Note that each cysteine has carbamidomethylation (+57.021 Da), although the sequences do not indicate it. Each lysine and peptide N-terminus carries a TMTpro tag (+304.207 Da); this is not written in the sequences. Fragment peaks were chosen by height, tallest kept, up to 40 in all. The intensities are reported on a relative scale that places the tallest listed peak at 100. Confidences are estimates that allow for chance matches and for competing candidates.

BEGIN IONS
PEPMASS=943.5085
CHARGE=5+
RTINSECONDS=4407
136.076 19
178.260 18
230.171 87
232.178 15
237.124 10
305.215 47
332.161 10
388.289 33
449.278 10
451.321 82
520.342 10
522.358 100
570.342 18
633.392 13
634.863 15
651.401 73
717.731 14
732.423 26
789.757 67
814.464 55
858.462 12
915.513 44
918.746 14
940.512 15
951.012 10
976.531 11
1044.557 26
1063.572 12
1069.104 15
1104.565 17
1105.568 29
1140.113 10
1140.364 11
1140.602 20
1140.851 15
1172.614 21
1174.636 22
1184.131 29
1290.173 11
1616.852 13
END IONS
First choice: unknown

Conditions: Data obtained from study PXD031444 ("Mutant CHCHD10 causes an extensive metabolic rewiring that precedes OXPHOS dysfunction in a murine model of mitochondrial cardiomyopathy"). The sample was obtained from Mus musculus. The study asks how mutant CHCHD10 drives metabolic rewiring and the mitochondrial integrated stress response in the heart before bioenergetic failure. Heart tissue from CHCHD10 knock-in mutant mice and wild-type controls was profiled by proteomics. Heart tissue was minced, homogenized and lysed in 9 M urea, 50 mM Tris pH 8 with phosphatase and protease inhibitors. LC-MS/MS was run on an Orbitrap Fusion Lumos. Conditions of this sample: material: heart. The proteins underwent trypsin digestion. Setup: Orbitrap Fusion Lumos, HCD.